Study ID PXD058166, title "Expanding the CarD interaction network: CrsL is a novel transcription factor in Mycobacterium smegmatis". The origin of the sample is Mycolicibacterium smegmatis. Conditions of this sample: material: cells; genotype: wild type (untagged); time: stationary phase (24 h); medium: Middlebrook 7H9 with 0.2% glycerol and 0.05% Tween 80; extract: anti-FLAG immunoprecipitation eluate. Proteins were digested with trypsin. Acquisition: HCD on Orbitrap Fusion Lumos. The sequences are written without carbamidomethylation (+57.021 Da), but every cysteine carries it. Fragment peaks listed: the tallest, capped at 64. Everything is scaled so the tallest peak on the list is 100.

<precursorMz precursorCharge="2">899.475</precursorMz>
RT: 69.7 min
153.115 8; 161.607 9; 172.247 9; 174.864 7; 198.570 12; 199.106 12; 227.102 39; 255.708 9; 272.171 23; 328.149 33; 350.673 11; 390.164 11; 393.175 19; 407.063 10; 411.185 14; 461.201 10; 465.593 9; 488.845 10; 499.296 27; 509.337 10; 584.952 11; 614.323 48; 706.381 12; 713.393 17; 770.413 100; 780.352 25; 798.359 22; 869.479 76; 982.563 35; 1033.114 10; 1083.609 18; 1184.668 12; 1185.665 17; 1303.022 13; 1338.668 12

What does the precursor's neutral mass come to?
1796.935 Da, from (m/z − 1.00728) × 2.

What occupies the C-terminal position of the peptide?
R = arginine.

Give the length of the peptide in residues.
16 residues long.

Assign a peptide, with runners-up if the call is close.
1. (-17.03)-QYLPETTIVGVDINPR	firm

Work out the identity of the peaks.
199.11 -> int. PE-CO; 227.10 -> int. PE; 272.17 -> y2; 328.15 -> int. PET; 499.30 -> y4; 614.32 -> y5; 713.39 -> y6; 770.41 -> y7; 798.36 -> b7-H2O; 869.48 -> y8; 982.56 -> y9; 1083.61 -> y10; 1184.67 -> y11; 1185.67 -> y11 M+1

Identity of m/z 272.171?
That's y2 at m/z 272.171, in other words the last 2 residues (PR), charge 1+.

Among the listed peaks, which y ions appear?
y2, y4, y5, y6, y7, y8, y9, y10 and y11.

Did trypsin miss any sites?
It has none.

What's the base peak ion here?
Peak at m/z 770.413, assigned y7: the last 7 residues (GVDINPR), charge 1+.